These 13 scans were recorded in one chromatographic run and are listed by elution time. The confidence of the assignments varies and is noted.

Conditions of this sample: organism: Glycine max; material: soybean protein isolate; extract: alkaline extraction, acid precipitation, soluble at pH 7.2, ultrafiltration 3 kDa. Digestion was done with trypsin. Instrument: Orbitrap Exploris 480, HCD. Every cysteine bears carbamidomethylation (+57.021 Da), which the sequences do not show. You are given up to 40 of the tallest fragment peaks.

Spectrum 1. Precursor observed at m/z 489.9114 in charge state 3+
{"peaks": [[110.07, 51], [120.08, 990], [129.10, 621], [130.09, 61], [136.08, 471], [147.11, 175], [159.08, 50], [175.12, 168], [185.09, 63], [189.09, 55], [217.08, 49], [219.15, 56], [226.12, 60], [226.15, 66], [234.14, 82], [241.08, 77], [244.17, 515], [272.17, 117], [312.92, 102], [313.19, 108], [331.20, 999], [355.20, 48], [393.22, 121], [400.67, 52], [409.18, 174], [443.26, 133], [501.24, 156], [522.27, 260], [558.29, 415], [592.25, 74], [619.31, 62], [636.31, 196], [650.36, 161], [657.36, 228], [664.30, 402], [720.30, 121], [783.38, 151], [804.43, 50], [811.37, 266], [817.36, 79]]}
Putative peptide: QRESYFVDAQPK 99%
Fragment ions: 120.08 (imm F); 129.10 (y1-H2O); 130.09 (y1-NH3); 136.08 (imm Y); 147.11 (y1); 189.09 (int ES-CO); 217.08 (int ES); 226.12 (int QP); 226.15 (y2-H2O); 244.17 (y2); 355.20 (y3-NH3); 443.26 (y4); 501.24 (b4); 558.29 (y5); 636.31 (a5); 657.36 (y6); 664.30 (b5); 783.38 (a6); 804.43 (y7); 811.37 (b6)

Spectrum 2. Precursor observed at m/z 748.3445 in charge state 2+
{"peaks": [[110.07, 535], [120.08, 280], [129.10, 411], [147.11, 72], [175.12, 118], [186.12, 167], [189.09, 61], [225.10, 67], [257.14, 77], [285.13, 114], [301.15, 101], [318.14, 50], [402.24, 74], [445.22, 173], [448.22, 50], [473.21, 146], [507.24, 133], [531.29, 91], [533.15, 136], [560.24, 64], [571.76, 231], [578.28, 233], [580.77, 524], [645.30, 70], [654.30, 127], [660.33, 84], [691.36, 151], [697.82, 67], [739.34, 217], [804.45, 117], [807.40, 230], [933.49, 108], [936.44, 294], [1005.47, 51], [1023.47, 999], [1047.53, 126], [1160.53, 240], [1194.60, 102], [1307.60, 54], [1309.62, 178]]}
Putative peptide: TSFHSEFEEINR 99%
Fragment ions: 110.07 (imm H); 120.08 (imm F); 175.12 (y1); 189.09 (b2); 225.10 (int HS); 257.14 (int FH-CO); 285.13 (int FH); 318.14 (b3-H2O); 402.24 (y3); 445.22 (a4); 473.21 (b4); 531.29 (y4); 560.24 (b5); 571.76 (y9-H2O²⁺); 580.77 (y9²⁺); 645.30 (y10-H2O²⁺); 654.30 (y10²⁺); 660.33 (y5); 697.82 (y11²⁺); 739.34 (parent-H2O²⁺); 807.40 (y6); 936.44 (y7); 1005.47 (y8-H2O); 1023.47 (y8); 1160.53 (y9); 1307.60 (y10)

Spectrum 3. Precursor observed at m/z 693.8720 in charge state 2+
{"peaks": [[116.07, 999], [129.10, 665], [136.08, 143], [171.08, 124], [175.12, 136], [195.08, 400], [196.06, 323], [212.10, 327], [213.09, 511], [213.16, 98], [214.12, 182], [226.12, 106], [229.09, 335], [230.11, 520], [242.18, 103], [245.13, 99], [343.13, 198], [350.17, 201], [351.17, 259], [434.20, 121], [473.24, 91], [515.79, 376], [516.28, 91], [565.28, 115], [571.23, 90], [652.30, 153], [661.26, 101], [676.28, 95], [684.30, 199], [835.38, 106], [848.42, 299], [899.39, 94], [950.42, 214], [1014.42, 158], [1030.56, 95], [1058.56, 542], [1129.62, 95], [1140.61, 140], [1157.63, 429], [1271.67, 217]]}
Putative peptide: LKYQGNSGPLVNP 98%
Fragment ions: 116.07 (y1); 136.08 (imm Y); 212.10 (y2-H2O); 213.09 (y2-NH3); 213.16 (int LV); 214.12 (int VN); 230.11 (y2); 242.18 (b2); 473.24 (b9²⁺); 516.28 (b4-NH3); 848.42 (b8); 1058.56 (b10); 1140.61 (b11-NH3); 1157.63 (b11); 1271.67 (b12)

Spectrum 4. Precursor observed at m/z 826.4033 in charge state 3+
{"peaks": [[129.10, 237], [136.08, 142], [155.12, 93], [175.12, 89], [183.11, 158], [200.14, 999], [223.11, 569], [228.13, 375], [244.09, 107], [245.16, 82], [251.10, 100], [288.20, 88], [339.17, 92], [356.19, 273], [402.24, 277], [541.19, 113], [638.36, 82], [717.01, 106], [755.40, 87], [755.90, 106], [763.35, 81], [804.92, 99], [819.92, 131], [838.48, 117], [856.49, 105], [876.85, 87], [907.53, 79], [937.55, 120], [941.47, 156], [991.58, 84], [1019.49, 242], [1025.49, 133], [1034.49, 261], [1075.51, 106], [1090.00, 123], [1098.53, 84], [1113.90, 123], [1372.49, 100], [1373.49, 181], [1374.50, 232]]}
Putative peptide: NLQGENEEEDSGAIVTVK[Hex]GGLR 30%
Fragment ions: 175.12 (y1); 200.14 (a2); 228.13 (b2); 288.20 (y2); 339.17 (b3-NH3); 356.19 (b3); 402.24 (y4); 991.58 (y8)

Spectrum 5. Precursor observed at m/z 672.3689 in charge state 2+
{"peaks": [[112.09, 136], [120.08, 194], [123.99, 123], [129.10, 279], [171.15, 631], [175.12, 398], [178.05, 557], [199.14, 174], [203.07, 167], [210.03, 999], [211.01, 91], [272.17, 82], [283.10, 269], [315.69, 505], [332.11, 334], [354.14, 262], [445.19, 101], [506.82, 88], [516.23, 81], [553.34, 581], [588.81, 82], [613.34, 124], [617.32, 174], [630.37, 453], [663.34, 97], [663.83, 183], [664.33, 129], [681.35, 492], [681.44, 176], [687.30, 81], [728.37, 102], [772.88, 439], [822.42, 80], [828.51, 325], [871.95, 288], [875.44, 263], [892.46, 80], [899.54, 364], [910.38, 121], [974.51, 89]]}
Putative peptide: SDELAFKPIAPR 99%
Fragment ions: 112.09 (imm R-NH3); 120.08 (imm F); 175.12 (y1); 203.07 (b2); 272.17 (y2); 332.11 (b3); 445.19 (b4); 506.82 (y9²⁺); 516.23 (b5); 553.34 (y5); 681.44 (y6); 828.51 (y7); 899.54 (y8)

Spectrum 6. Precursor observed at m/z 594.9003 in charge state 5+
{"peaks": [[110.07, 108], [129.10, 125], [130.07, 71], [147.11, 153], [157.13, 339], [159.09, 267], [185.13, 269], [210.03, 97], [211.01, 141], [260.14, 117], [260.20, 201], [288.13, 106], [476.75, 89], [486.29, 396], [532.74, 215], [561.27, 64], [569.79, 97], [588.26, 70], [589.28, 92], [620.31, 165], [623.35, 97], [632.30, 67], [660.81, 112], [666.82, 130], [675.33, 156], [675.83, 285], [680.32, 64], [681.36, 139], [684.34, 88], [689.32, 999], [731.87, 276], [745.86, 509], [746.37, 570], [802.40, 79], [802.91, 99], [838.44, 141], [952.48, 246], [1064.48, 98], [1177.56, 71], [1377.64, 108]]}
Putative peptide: ALEPDHRVESEGGLIQTWNSQHPELK 99%
Fragment ions: 110.07 (imm H); 129.10 (y1-H2O); 147.11 (y1); 157.13 (a2); 159.09 (imm W); 185.13 (b2); 260.14 (int TW-CO); 260.20 (y2); 288.13 (int TW); 476.75 (y8²⁺); 486.29 (y4); 561.27 (y9-NH3²⁺); 569.79 (y9²⁺); 620.31 (y10²⁺); 623.35 (y5); 632.30 (b11²⁺); 660.81 (b12²⁺); 675.33 (y11-H2O²⁺); 675.83 (y11-NH3²⁺); 680.32 (b13-H2O²⁺); 684.34 (y11²⁺); 689.32 (b13²⁺); 745.86 (b14²⁺); 746.37 (b14²⁺ 13C); 802.40 (b15²⁺); 802.91 (b15²⁺ 13C); 838.44 (y7); 952.48 (y8); 1377.64 (b13)

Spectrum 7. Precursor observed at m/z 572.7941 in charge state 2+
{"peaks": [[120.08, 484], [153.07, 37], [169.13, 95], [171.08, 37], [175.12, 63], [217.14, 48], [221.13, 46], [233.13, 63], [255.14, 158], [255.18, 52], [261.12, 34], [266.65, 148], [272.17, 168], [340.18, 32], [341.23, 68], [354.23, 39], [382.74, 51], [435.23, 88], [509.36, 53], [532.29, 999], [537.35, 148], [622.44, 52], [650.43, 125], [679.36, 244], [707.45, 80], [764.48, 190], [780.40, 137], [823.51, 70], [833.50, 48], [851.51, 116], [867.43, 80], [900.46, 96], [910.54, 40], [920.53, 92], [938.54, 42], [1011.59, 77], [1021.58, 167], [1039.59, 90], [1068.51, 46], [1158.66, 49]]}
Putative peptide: LMSGYYLAAR 45%; or LGVPMDPYPR 25%
More than one peptide fits the precursor and some of the fragments.
Fragment ions, taking the likeliest candidate: 175.12 (y1); 217.14 (a2); 900.46 (y8)

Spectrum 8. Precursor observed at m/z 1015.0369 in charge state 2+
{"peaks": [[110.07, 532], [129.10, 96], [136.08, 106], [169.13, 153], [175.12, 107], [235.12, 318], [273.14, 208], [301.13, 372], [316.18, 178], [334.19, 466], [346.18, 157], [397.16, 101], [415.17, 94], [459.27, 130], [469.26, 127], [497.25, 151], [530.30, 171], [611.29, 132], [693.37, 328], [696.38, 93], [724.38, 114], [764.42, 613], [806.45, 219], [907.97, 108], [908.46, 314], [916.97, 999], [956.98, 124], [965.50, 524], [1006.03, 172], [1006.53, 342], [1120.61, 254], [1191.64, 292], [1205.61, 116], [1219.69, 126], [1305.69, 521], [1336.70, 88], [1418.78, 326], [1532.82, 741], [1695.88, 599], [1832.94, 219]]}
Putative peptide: VPHYNLNANSIIYALNGR 99%
Fragment ions: 110.07 (imm H); 136.08 (imm Y); 169.13 (a2); 175.12 (y1); 235.12 (int PH); 273.14 (int HY-CO); 301.13 (int HY); 316.18 (b3-H2O); 334.19 (b3); 346.18 (y3); 415.17 (int HYN); 459.27 (y4); 469.26 (a4); 497.25 (b4); 530.30 (y5); 611.29 (b5); 693.37 (y6); 696.38 (a6); 724.38 (b6); 806.45 (y7); 907.97 (y16-H2O²⁺); 908.46 (y16-NH3²⁺); 916.97 (y16²⁺); 956.98 (y17-NH3²⁺); 965.50 (y17²⁺); 1006.03 (parent-H2O²⁺); 1006.53 (parent-NH3²⁺); 1120.61 (y10); 1191.64 (y11); 1205.61 (b11-H2O); 1305.69 (y12); 1336.70 (b12); 1418.78 (y13); 1532.82 (y14); 1695.88 (y15); 1832.94 (y16)

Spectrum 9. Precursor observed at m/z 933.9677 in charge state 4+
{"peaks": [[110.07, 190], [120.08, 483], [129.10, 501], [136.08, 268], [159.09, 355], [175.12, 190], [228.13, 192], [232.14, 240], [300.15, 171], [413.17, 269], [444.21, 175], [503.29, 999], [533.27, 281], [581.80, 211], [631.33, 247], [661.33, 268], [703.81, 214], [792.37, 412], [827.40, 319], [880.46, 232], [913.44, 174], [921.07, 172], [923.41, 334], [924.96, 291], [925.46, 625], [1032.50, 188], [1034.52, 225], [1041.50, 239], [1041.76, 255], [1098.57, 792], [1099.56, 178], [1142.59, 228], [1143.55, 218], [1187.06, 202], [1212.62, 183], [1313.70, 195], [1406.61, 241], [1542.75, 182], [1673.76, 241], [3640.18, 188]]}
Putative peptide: QNPIKYGDVFVVSGDLAQKPVAPEDAAMMQSAEAR 90%
Fragment ions: 120.08 (imm F); 136.08 (imm Y); 175.12 (y1); 300.15 (int DLA); 413.17 (int APED); 533.27 (y5); 581.80 (b10²⁺); 631.33 (b11²⁺); 661.33 (y6); 703.81 (y13²⁺); 792.37 (y7); 923.41 (y8); 1143.55 (y22²⁺); 1187.06 (y23²⁺); 1406.61 (y13); 1673.76 (y16)

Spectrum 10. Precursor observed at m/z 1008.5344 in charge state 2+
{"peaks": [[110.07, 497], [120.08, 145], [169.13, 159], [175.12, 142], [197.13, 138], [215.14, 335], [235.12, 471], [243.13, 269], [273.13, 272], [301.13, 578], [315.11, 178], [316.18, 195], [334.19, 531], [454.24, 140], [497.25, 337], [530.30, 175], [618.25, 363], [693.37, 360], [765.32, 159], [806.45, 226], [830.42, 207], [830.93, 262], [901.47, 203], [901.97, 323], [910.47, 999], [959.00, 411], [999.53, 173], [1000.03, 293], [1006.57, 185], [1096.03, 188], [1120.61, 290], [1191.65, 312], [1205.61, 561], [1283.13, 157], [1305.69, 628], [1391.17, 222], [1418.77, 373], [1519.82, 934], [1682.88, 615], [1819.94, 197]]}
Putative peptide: VPHYTLNANSIIYALNGR 99%
Fragment ions: 110.07 (imm H); 169.13 (a2); 175.12 (y1); 197.13 (b2); 215.14 (int TL); 235.12 (int PH); 273.13 (int HY-CO); 301.13 (int HY); 316.18 (b3-H2O); 334.19 (b3); 497.25 (b4); 530.30 (y5); 693.37 (y6); 806.45 (y7); 901.47 (y16-H2O²⁺); 901.97 (y16-NH3²⁺); 910.47 (y16²⁺); 959.00 (y17²⁺); 999.53 (parent-H2O²⁺); 1000.03 (parent-NH3²⁺); 1006.57 (y9); 1120.61 (y10); 1191.65 (y11); 1305.69 (y12); 1418.77 (y13); 1519.82 (y14); 1682.88 (y15); 1819.94 (y16)

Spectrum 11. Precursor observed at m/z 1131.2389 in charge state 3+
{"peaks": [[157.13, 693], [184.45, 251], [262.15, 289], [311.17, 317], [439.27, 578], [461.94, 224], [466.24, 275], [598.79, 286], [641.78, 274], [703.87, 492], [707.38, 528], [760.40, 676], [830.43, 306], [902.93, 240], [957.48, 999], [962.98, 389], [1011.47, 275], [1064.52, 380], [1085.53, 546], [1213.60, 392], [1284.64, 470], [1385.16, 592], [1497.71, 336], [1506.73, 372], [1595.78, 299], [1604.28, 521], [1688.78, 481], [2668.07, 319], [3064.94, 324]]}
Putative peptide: AIPVNKPGRFESFFLSSTEAQQSYLQGFSR 90%
Fragment ions: 157.13 (a2); 262.15 (y2); 311.17 (int PVN); 439.27 (int PVNK); 466.24 (y4); 598.79 (y10-NH3²⁺); 707.38 (y6); 957.48 (y8); 1085.53 (y9); 1213.60 (y10); 1284.64 (y11); 1385.16 (y24²⁺); 1497.71 (y13-NH3); 1595.78 (y28-NH3²⁺); 1604.28 (y28²⁺); 1688.78 (y15)

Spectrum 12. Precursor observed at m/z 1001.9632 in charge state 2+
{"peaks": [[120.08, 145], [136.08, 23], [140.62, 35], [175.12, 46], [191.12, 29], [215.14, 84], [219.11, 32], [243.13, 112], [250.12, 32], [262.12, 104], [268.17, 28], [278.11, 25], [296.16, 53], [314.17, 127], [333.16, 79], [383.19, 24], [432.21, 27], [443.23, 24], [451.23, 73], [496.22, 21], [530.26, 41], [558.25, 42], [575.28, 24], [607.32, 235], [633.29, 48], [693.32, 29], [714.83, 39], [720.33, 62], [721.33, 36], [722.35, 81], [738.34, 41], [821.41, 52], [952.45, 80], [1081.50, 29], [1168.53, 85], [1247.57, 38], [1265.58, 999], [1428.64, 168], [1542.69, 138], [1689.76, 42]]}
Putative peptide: ELAFNYPSEMVN[Deamidated]GVFER 99%
Fragment ions: 120.08 (imm F); 136.08 (imm Y); 175.12 (y1); 191.12 (int AF-CO); 215.14 (a2); 219.11 (int AF); 243.13 (b2); 250.12 (int NY-CO); 262.12 (int FN); 278.11 (int NY); 296.16 (b3-H2O); 314.17 (b3); 333.16 (int AFN); 443.23 (b4-H2O); 451.23 (y3); 496.22 (int AFNY); 558.25 (b5-NH3); 575.28 (b5); 607.32 (y5); 633.29 (y11²⁺); 714.83 (y12²⁺); 720.33 (b6-H2O); 722.35 (y6); 738.34 (b6); 821.41 (y7); 952.45 (y8); 1081.50 (y9); 1168.53 (y10); 1247.57 (y11-H2O); 1265.58 (y11); 1428.64 (y12); 1542.69 (y13); 1689.76 (y14)

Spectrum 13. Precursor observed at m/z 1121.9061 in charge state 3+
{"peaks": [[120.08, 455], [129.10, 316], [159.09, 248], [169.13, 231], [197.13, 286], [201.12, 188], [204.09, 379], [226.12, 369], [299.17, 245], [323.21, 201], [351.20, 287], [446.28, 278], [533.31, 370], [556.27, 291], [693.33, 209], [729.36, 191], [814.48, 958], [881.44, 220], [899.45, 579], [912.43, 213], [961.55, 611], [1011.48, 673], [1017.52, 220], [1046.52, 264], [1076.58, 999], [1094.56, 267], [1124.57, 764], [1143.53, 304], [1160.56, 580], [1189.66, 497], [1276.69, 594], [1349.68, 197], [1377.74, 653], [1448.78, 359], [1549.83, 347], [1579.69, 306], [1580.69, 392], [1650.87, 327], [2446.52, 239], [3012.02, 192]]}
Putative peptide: IGQTSSPDIFNPQAGSITTATSLDFPALSWLK 90%
Fragment ions: 120.08 (imm F); 129.10 (y1-H2O); 159.09 (imm W); 201.12 (int SI); 226.12 (int PQ); 299.17 (b3); 446.28 (y3); 533.31 (y4); 556.27 (b6-H2O); 814.48 (y7); 881.44 (b9-H2O); 899.45 (b9); 961.55 (y8); 1046.52 (b10); 1076.58 (y9); 1143.53 (b11-NH3); 1160.56 (b11); 1189.66 (y10); 1276.69 (y11); 1377.74 (y12); 1448.78 (y13); 1549.83 (y14); 1650.87 (y15)